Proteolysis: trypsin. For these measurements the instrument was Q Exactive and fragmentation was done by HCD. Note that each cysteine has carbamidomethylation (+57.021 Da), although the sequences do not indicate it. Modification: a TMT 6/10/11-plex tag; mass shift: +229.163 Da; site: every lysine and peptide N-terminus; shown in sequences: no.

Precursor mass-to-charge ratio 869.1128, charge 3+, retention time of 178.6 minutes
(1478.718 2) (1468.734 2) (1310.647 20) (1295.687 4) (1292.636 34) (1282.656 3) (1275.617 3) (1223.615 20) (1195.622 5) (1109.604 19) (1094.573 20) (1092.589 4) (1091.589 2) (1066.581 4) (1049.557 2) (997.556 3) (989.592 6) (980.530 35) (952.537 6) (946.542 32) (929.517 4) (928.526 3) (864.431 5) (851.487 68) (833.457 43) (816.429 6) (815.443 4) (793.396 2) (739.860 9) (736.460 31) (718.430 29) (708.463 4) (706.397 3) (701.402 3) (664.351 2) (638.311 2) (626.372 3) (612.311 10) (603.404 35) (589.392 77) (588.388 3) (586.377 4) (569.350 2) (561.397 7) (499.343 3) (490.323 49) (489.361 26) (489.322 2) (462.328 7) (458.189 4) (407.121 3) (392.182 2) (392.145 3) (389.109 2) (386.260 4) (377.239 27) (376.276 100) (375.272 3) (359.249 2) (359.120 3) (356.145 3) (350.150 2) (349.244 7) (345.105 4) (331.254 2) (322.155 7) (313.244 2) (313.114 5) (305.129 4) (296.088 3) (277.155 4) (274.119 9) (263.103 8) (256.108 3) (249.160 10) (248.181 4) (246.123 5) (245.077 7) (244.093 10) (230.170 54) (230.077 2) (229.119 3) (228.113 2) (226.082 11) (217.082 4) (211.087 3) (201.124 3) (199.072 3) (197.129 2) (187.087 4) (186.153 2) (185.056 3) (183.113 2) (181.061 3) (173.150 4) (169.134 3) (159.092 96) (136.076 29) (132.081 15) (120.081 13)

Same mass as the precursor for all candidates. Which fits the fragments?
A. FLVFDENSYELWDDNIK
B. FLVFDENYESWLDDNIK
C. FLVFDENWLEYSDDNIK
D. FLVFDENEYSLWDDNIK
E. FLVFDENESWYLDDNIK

E = FLVFDENESWYLDDNIK.

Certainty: 0.99
Annotation: 120.081 imm F, 136.076 imm Y, 159.092 imm W, 199.072 internal ES-H2O, 201.124 internal LD-CO, 217.082 internal ES, 226.082 internal EN-H2O, 229.119 internal LD, 230.077 internal DN, 230.170 cleaved tag, 244.093 internal EN, 245.077 internal DE, 246.123 internal SW-CO, 249.160 internal YL-CO, 256.108 internal SW-H2O, 263.103 internal FD, 274.119 internal SW, 277.155 internal YL, 322.155 internal WY-CO, 345.105 internal DDN, 349.244 a1, 350.150 internal WY, 359.120 internal DEN, 359.249 y1-NH3, 376.276 y1, 377.239 b1, 392.145 internal FDE, 392.182 internal YLD, 458.189 internal LDDN, 462.328 a2, 489.361 y2, 490.323 b2, 561.397 a3, 586.377 y3-NH3, 589.392 b3, 603.404 y3, 701.402 y4-NH3, 708.463 a4, 718.430 y4, 736.460 b4, 815.443 y5-H2O, 816.429 y5-NH3, 833.457 y5, 851.487 b5, 928.526 y6-H2O, 929.517 y6-NH3, 946.542 y6, 952.537 a6, 980.530 b6, 1066.581 a7, 1091.589 y7-H2O, 1092.589 y7-NH3, 1094.573 b7, 1109.604 y7, 1195.622 a8, 1223.615 b8, 1282.656 a9, 1292.636 b9-H2O, 1295.687 y8, 1310.647 b9, 1478.718 b10-H2O